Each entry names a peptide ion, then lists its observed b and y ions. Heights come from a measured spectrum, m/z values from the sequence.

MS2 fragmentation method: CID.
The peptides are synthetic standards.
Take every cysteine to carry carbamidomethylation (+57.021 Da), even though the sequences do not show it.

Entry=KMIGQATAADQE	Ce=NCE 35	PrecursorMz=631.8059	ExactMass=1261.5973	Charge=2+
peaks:
  260.1427=50 "b(2)"
  276.1190=130 "y(2)"
  315.1756=60 "b(6)++"
  373.2268=230 "b(3)"
  391.1460=210 "y(3)"
  401.2180=10 "b(8)++"
  430.2483=70 "b(4)"
  436.7366=30 "b(9)++"
  462.1831=180 "y(4)"
  494.2500=140 "b(10)++"
  533.2202=260 "y(5)"
  558.3068=1000 "b(5)"
  705.3050=260 "y(7)"
  730.3916=380 "b(7)"
  801.4287=470 "b(8)"
  833.3635=30 "y(8)"
  872.4658=770 "b(9)"
  890.3850=280 "y(9)"
  987.4928=470 "b(10)"
  1003.4691=110 "y(10)"
  1115.5514=130 "b(11)"
  1134.5095=80 "y(11)"
//

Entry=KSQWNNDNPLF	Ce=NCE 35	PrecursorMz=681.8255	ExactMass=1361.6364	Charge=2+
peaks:
  216.1343=10 "b(2)"
  279.1703=21 "y(2)"
  344.1928=41 "b(3)"
  376.2231=309 "y(3)"
  490.2660=72 "y(4)"
  494.2176=113 "b(8)++"
  530.2722=82 "b(4)"
  542.7440=608 "b(9)++"
  599.2860=1000 "b(10)++"
  605.2930=31 "y(5)"
  644.3151=72 "b(5)"
  719.3359=72 "y(6)"
  758.3580=31 "b(6)"
  833.3788=82 "y(7)"
  873.3849=72 "b(7)"
  987.4279=649 "b(8)"
  1019.4581=52 "y(8)"
  1147.5167=21 "y(9)"
  1197.5647=41 "b(10)"
  1234.5487=10 "y(10)"
//

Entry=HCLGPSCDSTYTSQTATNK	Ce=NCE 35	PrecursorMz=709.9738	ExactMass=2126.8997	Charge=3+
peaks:
  234.6048=15 "b(4)++"
  261.1557=147 "y(2)"
  283.1312=29 "b(5)++"
  298.0968=44 "b(2)"
  326.6472=15 "b(6)++"
  331.6770=29 "y(6)++"
  362.2034=485 "y(3)"
  375.1931=44 "y(7)++"
  411.1809=88 "b(3)"
  425.7169=88 "y(8)++"
  433.2405=427 "y(4)"
  464.1760=59 "b(8)++"
  468.2024=88 "b(4)"
  507.6920=309 "b(9)++"
  534.2882=485 "y(5)"
  557.7724=29 "y(10)++"
  558.2159=250 "b(10)++"
  565.2551=44 "b(5)"
  601.2884=88 "y(11)++"
  639.7476=765 "b(11)++"
  652.2872=147 "b(6)"
  658.8019=88 "y(12)++"
  662.3468=397 "y(6)"
  690.2714=853 "b(12)++"
  733.7874=235 "b(13)++"
  738.8172=44 "y(13)++"
  749.3788=632 "y(7)"
  797.8167=250 "b(14)++"
  812.3178=44 "b(7)"
  830.8596=147 "y(15)++"
  848.3405=750 "b(15)++"
  850.4265=1000 "y(8)"
  859.3703=74 "y(16)++"
  883.8591=912 "b(16)++"
  915.9124=118 "y(17)++"
  927.3447=177 "b(8)"
  934.3829=544 "b(17)++"
  991.4044=309 "b(18)++"
  995.9277=191 "y(18)++"
  1013.4898=294 "y(9)"
  1014.3768=279 "b(9)"
  1114.5375=88 "y(10)"
  1115.4244=250 "b(10)"
  1278.4878=88 "b(11)"
  1379.5355=15 "b(12)"
  1466.5675=15 "b(13)"
//

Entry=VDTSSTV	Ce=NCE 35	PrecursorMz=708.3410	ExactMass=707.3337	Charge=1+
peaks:
  306.1660=28 "y(3)"
  316.1503=69 "b(3)"
  393.1980=56 "y(4)"
  403.1823=181 "b(4)"
  490.2144=472 "b(5)"
  494.2457=278 "y(5)"
  591.2620=1000 "b(6)"
  609.2726=83 "y(6)"
//

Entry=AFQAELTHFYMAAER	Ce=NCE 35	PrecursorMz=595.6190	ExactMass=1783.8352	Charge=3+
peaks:
  219.1128=80 "b(2)"
  289.1418=30 "y(5)++"
  304.1616=10 "y(2)"
  347.1714=80 "b(3)"
  370.6734=20 "y(6)++"
  375.1987=70 "y(3)"
  418.2085=40 "b(4)"
  444.2076=30 "y(7)++"
  446.2358=170 "y(4)"
  449.7245=30 "b(8)++"
  512.7371=190 "y(8)++"
  523.2587=380 "b(9)++"
  547.2511=50 "b(5)"
  563.2609=120 "y(9)++"
  577.2762=470 "y(5)"
  604.7904=60 "b(10)++"
  619.8030=130 "y(10)++"
  660.3351=60 "b(6)"
  670.3106=140 "b(11)++"
  684.3243=190 "y(11)++"
  705.8292=100 "b(12)++"
  719.8428=560 "y(12)++"
  740.3396=40 "y(6)"
  741.3477=40 "b(13)++"
  761.3828=50 "b(7)"
  783.8721=1000 "y(13)++"
  805.8690=10 "b(14)++"
  857.4063=10 "y(14)++"
  887.4080=20 "y(7)"
  898.4418=40 "b(8)"
  1045.5101=60 "b(9)"
  1208.5735=40 "b(10)"
//

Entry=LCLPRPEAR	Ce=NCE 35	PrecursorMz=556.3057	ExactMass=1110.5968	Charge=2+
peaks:
  175.1190=50 "y(1)"
  246.1561=530 "y(2)"
  274.1220=100 "b(2)"
  363.2063=40 "y(6)++"
  387.2061=20 "b(3)"
  419.7483=60 "y(7)++"
  433.7313=10 "b(7)++"
  469.2498=10 "b(8)++"
  472.2514=90 "y(4)"
  484.2588=10 "b(4)"
  499.7636=40 "y(8)++"
  640.3599=60 "b(5)"
  725.4053=40 "y(6)"
  737.4127=20 "b(6)"
  838.4894=70 "y(7)"
  866.4553=1000 "b(7)"
  937.4924=100 "b(8)"
//

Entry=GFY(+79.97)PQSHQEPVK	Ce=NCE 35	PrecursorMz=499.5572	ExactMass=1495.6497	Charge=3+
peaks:
  147.1128=10 "y(1)"
  205.0972=50 "b(2)"
  343.2340=80 "y(3)"
  369.2007=40 "y(6)++"
  412.7167=20 "y(7)++"
  448.1268=340 "b(3)"
  449.1682=90 "b(7)++"
  472.2766=40 "y(4)"
  476.7460=20 "y(8)++"
  525.2723=1000 "y(9)++"
  577.7188=50 "b(9)++"
  600.3351=50 "y(5)"
  626.2452=20 "b(10)++"
  646.7872=820 "y(10)++"
  673.2382=10 "b(5)"
  675.7794=90 "b(11)++"
  720.3214=10 "y(11)++"
  737.3940=40 "y(6)"
  824.4261=50 "y(7)"
  1154.4303=10 "b(9)"
//

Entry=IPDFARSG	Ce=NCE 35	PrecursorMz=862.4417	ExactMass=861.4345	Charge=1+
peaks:
  390.2096=10 "y(4)"
  473.2395=20 "b(4)"
  537.2780=1000 "y(5)"
  544.2766=20 "b(5)"
  652.3049=370 "y(6)"
  700.3777=160 "b(6)"
  749.3577=30 "y(7)"
  787.4097=50 "b(7)"
//